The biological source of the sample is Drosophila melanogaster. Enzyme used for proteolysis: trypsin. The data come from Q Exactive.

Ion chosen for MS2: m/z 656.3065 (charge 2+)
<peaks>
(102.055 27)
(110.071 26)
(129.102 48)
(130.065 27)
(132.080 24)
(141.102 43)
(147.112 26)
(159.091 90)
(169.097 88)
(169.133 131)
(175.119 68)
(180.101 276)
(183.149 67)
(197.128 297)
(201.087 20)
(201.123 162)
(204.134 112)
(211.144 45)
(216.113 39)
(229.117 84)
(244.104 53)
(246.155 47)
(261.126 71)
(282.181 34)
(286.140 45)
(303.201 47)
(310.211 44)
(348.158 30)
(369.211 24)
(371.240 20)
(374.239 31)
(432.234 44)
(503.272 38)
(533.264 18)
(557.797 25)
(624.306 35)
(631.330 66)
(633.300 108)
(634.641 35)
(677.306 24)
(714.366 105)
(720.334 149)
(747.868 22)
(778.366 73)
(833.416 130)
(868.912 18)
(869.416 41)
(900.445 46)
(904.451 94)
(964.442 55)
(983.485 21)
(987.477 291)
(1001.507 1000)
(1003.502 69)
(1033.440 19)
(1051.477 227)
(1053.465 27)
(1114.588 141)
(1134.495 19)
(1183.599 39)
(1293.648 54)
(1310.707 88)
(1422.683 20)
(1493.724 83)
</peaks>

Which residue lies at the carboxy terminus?
That is arginine (R).

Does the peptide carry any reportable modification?
Yes, list oxidation on M2 and oxidation on M5.

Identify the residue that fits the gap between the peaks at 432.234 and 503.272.
Difference 71.038, in line with alanine (A) (residue mass 71.037).

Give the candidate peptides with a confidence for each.
1) IM(ox)SWM(ox)QAWAR	90%

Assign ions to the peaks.
175.119 y1, 246.155 y2, 432.234 y3, 503.272 y4, 631.330 y5, 778.366 y6, 964.442 y7, 1051.477 y8, 261.126 b2, 348.158 b3, 714.366 y6-CH4SO, 900.445 y7-CH4SO, 987.477 y8-CH4SO, 624.306 precursor-CH4SO(2+), 159.091 immonium W
Probable co-eluting peptide: VPLPALSPTMER/2 at m/z 655.86, with 197.128 b2, 310.211 b3, 633.300 y5, 720.334 y6, 833.416 y7, 904.451 y8, 1001.507 y9, 1114.588 y10